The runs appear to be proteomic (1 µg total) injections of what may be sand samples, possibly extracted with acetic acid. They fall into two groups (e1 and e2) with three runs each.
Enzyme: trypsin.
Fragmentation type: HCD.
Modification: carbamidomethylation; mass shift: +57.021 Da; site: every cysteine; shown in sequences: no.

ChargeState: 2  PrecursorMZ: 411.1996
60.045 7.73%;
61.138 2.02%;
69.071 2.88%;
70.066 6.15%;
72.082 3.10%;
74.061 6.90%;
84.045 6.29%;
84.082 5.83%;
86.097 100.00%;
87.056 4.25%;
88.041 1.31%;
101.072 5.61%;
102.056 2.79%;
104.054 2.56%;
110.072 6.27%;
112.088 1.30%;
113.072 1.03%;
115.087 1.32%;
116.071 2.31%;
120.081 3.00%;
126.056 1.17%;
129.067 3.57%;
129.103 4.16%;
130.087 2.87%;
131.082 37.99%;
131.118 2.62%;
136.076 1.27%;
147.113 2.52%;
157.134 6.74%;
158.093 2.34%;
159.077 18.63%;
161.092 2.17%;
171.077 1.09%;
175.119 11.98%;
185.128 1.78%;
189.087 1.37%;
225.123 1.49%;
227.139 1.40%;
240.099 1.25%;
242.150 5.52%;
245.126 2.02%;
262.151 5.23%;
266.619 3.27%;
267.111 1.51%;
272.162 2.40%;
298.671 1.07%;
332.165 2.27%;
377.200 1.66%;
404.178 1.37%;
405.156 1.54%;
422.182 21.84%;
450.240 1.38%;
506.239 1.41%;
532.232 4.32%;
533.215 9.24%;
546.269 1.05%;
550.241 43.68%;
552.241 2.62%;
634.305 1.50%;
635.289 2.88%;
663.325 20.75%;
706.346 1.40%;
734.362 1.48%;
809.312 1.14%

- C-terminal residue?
  R (arginine).

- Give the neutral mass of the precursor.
  A neutral mass of 820.385 Da follows from (m/z − 1.00728) × 2.

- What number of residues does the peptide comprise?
  It contains 7 residues.

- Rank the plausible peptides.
  SAIQCSR [high, 99%]

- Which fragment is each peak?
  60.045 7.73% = a1+;
61.138 2.02% = n/a;
69.071 2.88% = n/a;
70.066 6.15% = n/a;
72.082 3.10% = n/a;
74.061 6.90% = n/a;
84.045 6.29% = imm. Q-NH3;
84.082 5.83% = n/a;
86.097 100.00% = imm. L/I;
87.056 4.25% = n/a;
88.041 1.31% = n/a;
101.072 5.61% = imm. Q;
102.056 2.79% = n/a;
104.054 2.56% = n/a;
110.072 6.27% = n/a;
112.088 1.30% = imm. R-NH3;
113.072 1.03% = n/a;
115.087 1.32% = n/a;
116.071 2.31% = n/a;
120.081 3.00% = n/a;
126.056 1.17% = n/a;
129.067 3.57% = n/a;
129.103 4.16% = n/a;
130.087 2.87% = n/a;
131.082 37.99% = a2+;
131.118 2.62% = n/a;
136.076 1.27% = n/a;
147.113 2.52% = n/a;
157.134 6.74% = int(AI-CO);
158.093 2.34% = y1-NH3+;
159.077 18.63% = b2+;
161.092 2.17% = n/a;
171.077 1.09% = n/a;
175.119 11.98% = y1+;
185.128 1.78% = int(AI);
189.087 1.37% = n/a;
225.123 1.49% = n/a;
227.139 1.40% = n/a;
240.099 1.25% = n/a;
242.150 5.52% = int(IQ);
245.126 2.02% = y2-NH3+;
262.151 5.23% = y2+;
266.619 3.27% = y4-H2O++;
267.111 1.51% = y4-NH3++;
272.162 2.40% = b3+;
298.671 1.07% = n/a;
332.165 2.27% = y5++;
377.200 1.66% = n/a;
404.178 1.37% = n/a;
405.156 1.54% = y3-NH3+;
422.182 21.84% = y3+;
450.240 1.38% = n/a;
506.239 1.41% = n/a;
532.232 4.32% = y4-H2O+;
533.215 9.24% = y4-NH3+;
546.269 1.05% = n/a;
550.241 43.68% = y4+;
552.241 2.62% = n/a;
634.305 1.50% = n/a;
635.289 2.88% = n/a;
663.325 20.75% = y5+;
706.346 1.40% = n/a;
734.362 1.48% = y6+;
809.312 1.14% = n/a